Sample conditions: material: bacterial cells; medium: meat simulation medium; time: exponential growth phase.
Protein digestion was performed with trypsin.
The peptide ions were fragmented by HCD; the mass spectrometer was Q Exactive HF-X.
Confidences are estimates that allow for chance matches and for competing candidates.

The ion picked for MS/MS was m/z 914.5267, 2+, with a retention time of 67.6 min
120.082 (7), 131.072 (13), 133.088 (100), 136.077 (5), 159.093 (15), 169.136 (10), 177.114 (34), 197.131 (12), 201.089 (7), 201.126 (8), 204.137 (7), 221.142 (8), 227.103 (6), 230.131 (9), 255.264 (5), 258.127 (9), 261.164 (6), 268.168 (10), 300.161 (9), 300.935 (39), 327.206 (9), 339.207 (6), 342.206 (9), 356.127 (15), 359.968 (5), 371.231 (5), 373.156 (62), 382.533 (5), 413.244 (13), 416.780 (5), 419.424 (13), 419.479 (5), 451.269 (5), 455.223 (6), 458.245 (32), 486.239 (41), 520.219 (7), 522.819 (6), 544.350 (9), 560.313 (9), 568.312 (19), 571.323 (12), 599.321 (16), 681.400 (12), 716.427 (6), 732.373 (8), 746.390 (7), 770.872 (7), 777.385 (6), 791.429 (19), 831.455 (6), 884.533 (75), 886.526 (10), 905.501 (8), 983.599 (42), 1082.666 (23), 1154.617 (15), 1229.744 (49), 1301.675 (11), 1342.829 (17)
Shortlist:
- WADIIFVVPATANLIGK: good
Precursor mass error: +5.1 ppm
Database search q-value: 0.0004
Precursor neutral mass: 1827.039 Da
Ions assigned: y9 884.53 | b3 373.16 | y12 1229.74 | y10 983.60 | b4 486.24 | a4 458.25 | y11 1082.67 | int(PATANL) 568.31 | y13 1342.83 | b5 599.32 | W immonium 159.09 | int(ADII) 413.24 | int(VP) 197.13 | int(VP-CO) 169.14 | int(VPA) 268.17 | b2 258.13 | a2 230.13 | int(ADI) 300.16 | y5 544.35 | int(DII) 342.21 | y2 204.14 | F immonium 120.08 | b6 746.39 | y7 716.43 | int(IF) 261.16